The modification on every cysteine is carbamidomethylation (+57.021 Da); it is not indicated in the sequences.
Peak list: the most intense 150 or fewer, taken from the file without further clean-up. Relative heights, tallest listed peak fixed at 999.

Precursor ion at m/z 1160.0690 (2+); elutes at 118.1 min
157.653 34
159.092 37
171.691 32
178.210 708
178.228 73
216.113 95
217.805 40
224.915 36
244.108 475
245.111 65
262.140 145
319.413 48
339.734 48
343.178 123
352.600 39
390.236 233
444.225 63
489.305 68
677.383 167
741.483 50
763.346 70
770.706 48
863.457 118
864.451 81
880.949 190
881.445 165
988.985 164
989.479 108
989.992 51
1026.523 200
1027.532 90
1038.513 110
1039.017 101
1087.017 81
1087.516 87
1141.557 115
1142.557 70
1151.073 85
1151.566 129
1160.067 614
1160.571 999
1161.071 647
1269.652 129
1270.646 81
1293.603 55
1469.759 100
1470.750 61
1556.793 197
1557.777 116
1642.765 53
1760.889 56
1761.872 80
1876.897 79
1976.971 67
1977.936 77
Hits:
* GWVTDGFSSLKDYWSTVKDK	confident, 99%
PTMs: none
Chemical formula: C107H155N25O33
Monoisotopic mass: 2318.1219 Da
Intensity explained: 80%
Cleavages seen: 15 of 19
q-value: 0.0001
Protein match: Apolipoprotein C-III (EGK_06927, G7NC97)
Location: 79-98
Measured neutral mass: 2318.123 Da
Residues whose order the peaks leave open: G1-W2, G6-F7, S9-L10, S15-T16
Marked peaks: imm W (159.092); a2 (216.113); b2 (244.108); b2 isotope (245.111); y2 (262.140); b3 (343.178); y3 (390.236); b4 (444.225); y4 (489.305); y6 (677.383); b7 (763.346); y7 (863.457); y15++ (880.949); y15++ isotope (881.445); y17++ (988.985); y17++ isotope (989.479); y8 (1026.523); y8 isotope (1027.532); y18++ (1038.513); y18++ isotope (1039.017); b19++ (1087.017); b19++ isotope (1087.516); y9 (1141.557); y9 isotope (1142.557); p-H2O++ (1151.073); p-H2O++ isotope (1151.566); p++ (1160.067); p++ isotope (1160.571); p++ 2nd isotope (1161.071); y10 (1269.652); y10 isotope (1270.646); b12 (1293.603); y12 (1469.759); y12 isotope (1470.750); y13 (1556.793); b14 (1642.765); y15 (1760.889); y17 (1976.971)

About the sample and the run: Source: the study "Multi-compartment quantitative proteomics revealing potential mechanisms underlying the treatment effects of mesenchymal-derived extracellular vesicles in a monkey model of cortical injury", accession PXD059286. Source organism: Macaca mulatta. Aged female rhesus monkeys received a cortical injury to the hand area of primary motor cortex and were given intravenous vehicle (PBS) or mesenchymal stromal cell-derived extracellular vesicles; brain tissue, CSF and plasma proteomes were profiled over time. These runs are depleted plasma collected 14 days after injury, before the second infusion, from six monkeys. Sample details: material: depleted plasma; health: cortical injury of primary motor cortex; time: 14 days after injury (before second infusion). Enzyme: trypsin. Note that the data were acquired on Orbitrap Fusion Lumos with HCD fragmentation.